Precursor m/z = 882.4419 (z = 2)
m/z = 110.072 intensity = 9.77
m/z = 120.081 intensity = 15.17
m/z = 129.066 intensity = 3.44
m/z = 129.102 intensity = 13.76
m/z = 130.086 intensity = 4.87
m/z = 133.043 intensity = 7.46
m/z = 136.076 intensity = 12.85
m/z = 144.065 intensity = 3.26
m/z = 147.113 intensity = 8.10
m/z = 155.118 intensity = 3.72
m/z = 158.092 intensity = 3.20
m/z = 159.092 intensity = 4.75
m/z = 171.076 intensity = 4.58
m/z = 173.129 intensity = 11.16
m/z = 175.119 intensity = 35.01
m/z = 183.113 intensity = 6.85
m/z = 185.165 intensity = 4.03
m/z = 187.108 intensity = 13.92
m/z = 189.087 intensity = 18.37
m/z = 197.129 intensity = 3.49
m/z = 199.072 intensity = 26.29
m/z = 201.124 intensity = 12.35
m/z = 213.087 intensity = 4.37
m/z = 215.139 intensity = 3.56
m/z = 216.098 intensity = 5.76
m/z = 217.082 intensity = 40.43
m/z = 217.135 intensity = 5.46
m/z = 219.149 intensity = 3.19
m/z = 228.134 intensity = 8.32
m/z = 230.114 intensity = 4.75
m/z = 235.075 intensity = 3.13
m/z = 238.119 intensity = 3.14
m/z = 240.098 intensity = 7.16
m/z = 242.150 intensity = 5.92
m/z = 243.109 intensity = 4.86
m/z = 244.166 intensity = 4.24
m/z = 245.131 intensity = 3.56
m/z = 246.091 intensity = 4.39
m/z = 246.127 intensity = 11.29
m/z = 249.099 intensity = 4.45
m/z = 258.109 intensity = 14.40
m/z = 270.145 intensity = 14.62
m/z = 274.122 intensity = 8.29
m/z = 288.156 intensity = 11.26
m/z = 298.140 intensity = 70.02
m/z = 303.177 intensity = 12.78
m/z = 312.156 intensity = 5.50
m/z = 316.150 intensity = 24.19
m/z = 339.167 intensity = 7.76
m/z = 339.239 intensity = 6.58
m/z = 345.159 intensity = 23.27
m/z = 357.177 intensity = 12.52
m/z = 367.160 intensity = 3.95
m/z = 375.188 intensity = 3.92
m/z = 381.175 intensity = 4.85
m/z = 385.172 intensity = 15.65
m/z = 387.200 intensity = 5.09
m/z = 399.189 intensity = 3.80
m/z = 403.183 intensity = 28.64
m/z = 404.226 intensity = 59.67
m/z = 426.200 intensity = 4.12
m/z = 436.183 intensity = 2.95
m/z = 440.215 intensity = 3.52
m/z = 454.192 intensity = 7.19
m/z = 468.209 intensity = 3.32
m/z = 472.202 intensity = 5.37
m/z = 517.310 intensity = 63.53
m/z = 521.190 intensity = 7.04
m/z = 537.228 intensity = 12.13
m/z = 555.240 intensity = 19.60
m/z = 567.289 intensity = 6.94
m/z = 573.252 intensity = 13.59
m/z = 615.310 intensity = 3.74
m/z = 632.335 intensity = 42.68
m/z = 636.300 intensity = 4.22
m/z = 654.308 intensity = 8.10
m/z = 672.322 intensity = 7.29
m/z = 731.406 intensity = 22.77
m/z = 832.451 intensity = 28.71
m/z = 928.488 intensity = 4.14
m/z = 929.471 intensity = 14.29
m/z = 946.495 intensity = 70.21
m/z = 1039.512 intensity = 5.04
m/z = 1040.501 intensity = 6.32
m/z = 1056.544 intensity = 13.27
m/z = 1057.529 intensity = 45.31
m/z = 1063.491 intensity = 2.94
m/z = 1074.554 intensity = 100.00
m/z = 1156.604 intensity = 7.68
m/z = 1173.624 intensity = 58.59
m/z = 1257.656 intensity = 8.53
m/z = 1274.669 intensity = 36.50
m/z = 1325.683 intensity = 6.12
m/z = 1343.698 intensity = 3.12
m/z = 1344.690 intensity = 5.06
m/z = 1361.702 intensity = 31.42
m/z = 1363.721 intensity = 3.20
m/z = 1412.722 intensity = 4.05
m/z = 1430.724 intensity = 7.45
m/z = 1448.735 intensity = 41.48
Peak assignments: y9 = 1074.554, y8 = 946.495, b3-H2O = 298.140, y4 = 517.310, y3 = 404.226, y10 = 1173.624, y9-NH3 = 1057.529, y5 = 632.335, y13 = 1448.735, b2 = 217.082, y11 = 1274.669, y1 = 175.119, y12 = 1361.702, y7 = 832.451, b4 = 403.183, b2-H2O = 199.072, b3 = 316.150, y6 = 731.406, a2 = 189.087, b4-H2O = 385.172, y8-NH3 = 929.471, internal-VS = 187.108, b6-H2O = 573.252, y9-H2O = 1056.544, y2 = 303.177, internal-TV = 201.124, a3 = 288.156, internal-TV-CO = 173.129, internal-VQ = 228.134, y10-NH3 = 1156.604, y13-H2O = 1430.724, b7-H2O = 672.322, internal-TV-H2O = 183.113, internal-NT = 216.098, b5-H2O = 472.202, y3-NH3 = 387.200, y12-H2O isotope = 1344.690, internal-QN = 243.109, internal-TQ = 230.114, y8-H2O = 928.488, a4 = 375.188, y5-NH3 = 615.310, internal-IT = 215.139, internal-IT-H2O = 197.129, y1-NH3 = 158.092, y12-H2O = 1343.698
Peptide: DTVSSTVQNTVDITQR (almost certain)
Elemental formula: C71H122N22O30
Error: -0.3 ppm
Bonds covered: 14 of 15
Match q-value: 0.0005
From protein: Perilipin-4 isoform X1 (LOC118268825, A0A9R0E3V7)
Taxon: Spodoptera frugiperda
Neutral mass: 1762.869 Da

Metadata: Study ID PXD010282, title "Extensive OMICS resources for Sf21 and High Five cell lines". Organisms in this study: Spodoptera frugiperda and Trichoplusia ni. Experimental condition: strain: Sf21; material: cells; extract: tryptic peptides, high pH reversed-phase prefractionated; method: MaxQuant Andromeda peak list, HCD FTMS. Protease for the digest: trypsin. The software merged each recognised isotope cluster into one peak at charge 1.